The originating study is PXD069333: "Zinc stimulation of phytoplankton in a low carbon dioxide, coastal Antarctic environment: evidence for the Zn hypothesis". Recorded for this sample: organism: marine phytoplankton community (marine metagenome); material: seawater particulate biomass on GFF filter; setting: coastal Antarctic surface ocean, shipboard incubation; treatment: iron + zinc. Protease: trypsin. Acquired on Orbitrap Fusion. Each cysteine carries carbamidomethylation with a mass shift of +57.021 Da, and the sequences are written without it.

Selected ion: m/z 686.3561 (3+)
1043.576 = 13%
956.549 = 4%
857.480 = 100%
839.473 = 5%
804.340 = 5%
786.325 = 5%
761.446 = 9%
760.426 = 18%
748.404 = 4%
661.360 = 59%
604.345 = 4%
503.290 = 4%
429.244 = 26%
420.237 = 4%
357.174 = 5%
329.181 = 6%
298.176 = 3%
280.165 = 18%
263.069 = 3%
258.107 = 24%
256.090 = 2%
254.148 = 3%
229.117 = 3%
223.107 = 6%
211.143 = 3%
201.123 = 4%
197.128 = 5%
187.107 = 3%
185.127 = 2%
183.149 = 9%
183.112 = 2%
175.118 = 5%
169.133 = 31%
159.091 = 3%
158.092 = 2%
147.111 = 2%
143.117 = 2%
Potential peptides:
  GAEVSDTGSPISVPVGTGTLGR 99%
Modifications: none | Molecular formula: C86H145N25O33 | Calculated mass: 2056.0437 Da | Error: +1.4 ppm | Explained intensity: 92% | Neutral mass: 2056.046 Da
Fragment ions:
175.118 → y1
503.290 → y5
604.345 → y6
661.360 → y7
760.426 → y8
857.480 → y9
429.244 → y9²⁺
956.549 → y10
1043.576 → y11
258.107 → b3
357.174 → b4
804.340 → b9
158.092 → y1-NH3
839.473 → y9-H2O
420.237 → y9-H2O²⁺
786.325 → b9-H2O
329.181 → a4
169.133 → internal-VP-CO
183.112 → internal-IS-H2O
183.149 → internal-PI-CO
187.107 → internal-VS
197.128 → internal-VP
201.123 → internal-IS
211.143 → internal-PI
229.117 → internal-EV
254.148 → internal-PVG
280.165 → internal-SPI-H2O
298.176 → internal-SPI